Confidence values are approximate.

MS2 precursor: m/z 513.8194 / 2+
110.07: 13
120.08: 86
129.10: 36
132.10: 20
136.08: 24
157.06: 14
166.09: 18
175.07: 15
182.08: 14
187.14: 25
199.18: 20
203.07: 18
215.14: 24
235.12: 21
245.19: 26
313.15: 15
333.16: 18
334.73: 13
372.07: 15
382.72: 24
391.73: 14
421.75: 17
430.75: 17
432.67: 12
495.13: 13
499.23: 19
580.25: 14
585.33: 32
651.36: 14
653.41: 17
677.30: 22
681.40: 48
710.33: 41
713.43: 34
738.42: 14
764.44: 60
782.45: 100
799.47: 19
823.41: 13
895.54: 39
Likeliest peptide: IQRSPVTLL
Reliability: 0.90
Runners-up: n/a
Modifications: none
Precursor error: +0.9 ppm
Cleavages seen: 3 of 8
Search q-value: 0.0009
Peak identities:
- y1, 132.10
- y2, 245.19
- b6, 681.40
- b7, 782.45
- b7 2+, 391.73
- b8, 895.54
- b7-H2O, 764.44
- b7-H2O 2+, 382.72
- a6, 653.41

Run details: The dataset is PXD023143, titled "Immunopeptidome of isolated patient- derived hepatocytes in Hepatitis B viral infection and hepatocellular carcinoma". The biological source of the sample is Homo sapiens. Sample details: extract: HLA-I bound peptides (immunoprecipitation). Digestion enzyme: none used. Note that the data were acquired on Orbitrap Fusion Lumos with HCD fragmentation.